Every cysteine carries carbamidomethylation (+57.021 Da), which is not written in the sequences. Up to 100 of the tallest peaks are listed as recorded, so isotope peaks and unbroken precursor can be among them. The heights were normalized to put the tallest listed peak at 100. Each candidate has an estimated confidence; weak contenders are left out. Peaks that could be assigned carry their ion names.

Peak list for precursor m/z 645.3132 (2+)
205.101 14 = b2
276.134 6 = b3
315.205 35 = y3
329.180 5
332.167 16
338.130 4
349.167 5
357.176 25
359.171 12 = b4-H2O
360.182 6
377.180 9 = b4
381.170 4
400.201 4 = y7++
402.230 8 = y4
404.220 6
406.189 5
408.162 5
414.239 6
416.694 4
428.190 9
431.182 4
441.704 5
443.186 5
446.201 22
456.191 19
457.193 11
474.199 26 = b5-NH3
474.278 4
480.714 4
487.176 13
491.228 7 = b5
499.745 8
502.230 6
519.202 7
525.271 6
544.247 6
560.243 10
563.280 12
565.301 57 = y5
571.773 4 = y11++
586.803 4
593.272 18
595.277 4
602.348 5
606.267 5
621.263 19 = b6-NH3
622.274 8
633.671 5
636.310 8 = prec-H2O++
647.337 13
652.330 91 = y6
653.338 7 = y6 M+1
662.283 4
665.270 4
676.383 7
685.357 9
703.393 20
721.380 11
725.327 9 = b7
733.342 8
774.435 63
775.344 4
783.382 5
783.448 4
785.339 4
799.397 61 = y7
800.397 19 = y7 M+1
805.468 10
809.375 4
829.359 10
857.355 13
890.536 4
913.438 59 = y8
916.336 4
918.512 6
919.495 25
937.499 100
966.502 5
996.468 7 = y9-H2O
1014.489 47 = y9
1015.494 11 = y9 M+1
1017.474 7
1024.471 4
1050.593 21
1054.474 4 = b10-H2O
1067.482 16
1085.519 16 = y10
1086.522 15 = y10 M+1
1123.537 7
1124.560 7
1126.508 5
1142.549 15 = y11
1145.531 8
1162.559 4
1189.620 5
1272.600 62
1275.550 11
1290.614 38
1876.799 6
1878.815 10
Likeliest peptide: FGATNFSYSPAK
Estimated confidence: 0.99
Monoisotopic mass: 1288.6088 Da; Bonds covered: 9 of 11; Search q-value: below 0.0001; Protein's organism: Flavobacterium johnsoniae; Neutral mass: 1288.612 Da; Order taken from the database: P10-K12

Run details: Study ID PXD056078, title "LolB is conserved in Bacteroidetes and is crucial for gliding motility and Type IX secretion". The sample comes from Flavobacterium johnsoniae. Enzyme: trypsin. MS used: timsTOF Pro.